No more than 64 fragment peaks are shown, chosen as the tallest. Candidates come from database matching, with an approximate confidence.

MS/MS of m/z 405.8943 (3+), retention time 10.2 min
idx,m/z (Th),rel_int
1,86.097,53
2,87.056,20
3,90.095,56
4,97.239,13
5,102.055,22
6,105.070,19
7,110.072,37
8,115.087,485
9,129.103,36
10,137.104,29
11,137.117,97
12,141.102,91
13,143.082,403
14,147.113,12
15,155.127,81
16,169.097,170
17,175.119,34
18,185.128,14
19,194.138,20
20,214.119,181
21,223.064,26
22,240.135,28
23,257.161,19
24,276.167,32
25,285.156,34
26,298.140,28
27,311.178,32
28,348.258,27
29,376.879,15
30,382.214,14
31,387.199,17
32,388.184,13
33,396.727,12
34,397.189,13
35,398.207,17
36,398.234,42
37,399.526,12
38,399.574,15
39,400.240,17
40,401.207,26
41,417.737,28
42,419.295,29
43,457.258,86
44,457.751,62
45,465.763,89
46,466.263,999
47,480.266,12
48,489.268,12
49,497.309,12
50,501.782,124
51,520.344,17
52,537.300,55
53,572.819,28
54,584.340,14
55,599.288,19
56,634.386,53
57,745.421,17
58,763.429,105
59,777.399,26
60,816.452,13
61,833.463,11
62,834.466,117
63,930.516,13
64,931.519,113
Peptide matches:
1) AAAAPAENTAGK(+8)K(+8) (confident)
Modifications: a heavy SILAC label on K12 and a heavy SILAC label on K13 | Theoretical neutral mass: 1214.6590 Da | Error: +1.7 ppm | Backbone bonds with an ion: 11 of 12 | Neutral mass: 1214.661 Da
Peak identities:
- N immonium, 87.056
- E immonium, 102.055
- a2, 115.087
- y1-H2O, 137.117
- AP-CO internal, 141.102
- b2, 143.082
- y1, 155.127
- AP internal, 169.097
- GK(+8) internal, 194.138
- b3, 214.119
- AAP internal, 240.135
- a4, 257.161
- b4, 285.156
- PAE internal, 298.140
- y3, 348.258
- y12+++, 382.214
- y8++, 417.737
- y4, 419.295
- y9-H2O++, 457.258
- y9-NH3++, 457.751
- y9++, 466.263
- y10++, 501.782
- y5, 520.344
- y11++, 537.300
- y12++, 572.819
- y6, 634.386
- y7-H2O, 745.421
- y7, 763.429
- y8-H2O, 816.452
- y8, 834.466
- y9, 931.519

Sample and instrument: The sample originates from Drosophila melanogaster. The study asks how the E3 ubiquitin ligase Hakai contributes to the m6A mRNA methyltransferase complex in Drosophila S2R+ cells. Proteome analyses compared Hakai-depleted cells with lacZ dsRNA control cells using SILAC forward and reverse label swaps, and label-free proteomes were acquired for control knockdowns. Sample conditions: strain: S2R+; material: cells; silac mix: Hakai knockdown (heavy) vs lacZ control knockdown (light), forward. For digestion, trypsin was used. The spectra come from Q Exactive Plus, and fragmentation was by HCD.